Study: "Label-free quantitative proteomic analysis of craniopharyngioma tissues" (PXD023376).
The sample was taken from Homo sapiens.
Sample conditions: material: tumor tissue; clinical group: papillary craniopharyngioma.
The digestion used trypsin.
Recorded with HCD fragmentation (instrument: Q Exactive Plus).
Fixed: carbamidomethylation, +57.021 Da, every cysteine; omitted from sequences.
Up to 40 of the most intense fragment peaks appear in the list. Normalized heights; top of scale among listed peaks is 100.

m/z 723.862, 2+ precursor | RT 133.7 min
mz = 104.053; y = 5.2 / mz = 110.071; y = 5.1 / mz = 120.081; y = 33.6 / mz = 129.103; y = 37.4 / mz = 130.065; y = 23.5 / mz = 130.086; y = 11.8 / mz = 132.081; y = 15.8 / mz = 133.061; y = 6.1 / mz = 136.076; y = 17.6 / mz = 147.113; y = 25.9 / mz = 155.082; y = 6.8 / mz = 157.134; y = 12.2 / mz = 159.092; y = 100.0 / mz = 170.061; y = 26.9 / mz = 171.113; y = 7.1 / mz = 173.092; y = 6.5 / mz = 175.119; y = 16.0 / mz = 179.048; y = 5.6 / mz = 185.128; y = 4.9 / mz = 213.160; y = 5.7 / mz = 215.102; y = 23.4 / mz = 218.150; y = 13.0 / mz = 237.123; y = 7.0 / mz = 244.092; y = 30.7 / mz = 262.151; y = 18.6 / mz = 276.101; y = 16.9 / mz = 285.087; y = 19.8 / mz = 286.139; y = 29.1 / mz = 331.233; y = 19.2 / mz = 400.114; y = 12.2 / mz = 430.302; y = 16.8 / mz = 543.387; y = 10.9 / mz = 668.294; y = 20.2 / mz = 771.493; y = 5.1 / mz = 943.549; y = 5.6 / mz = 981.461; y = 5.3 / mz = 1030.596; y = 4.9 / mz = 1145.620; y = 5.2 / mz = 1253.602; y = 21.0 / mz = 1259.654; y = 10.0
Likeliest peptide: WDDSGN(+0.98)DIIVLAK
Certainty: strong
Theoretical neutral mass: 1445.7038 Da; Matched intensity: 38%; Neutral mass: 1445.709 Da
Assigned peaks: 129.103 [y1-H2O]; 130.086 [y1-NH3]; 147.113 [y1]; 159.092 [Imm-W]; 218.150 [y2]; 331.233 [y3]; 430.302 [y4]; 543.387 [y5]; 771.493 [y7]; 943.549 [y9]; 1030.596 [y10]; 1145.620 [y11]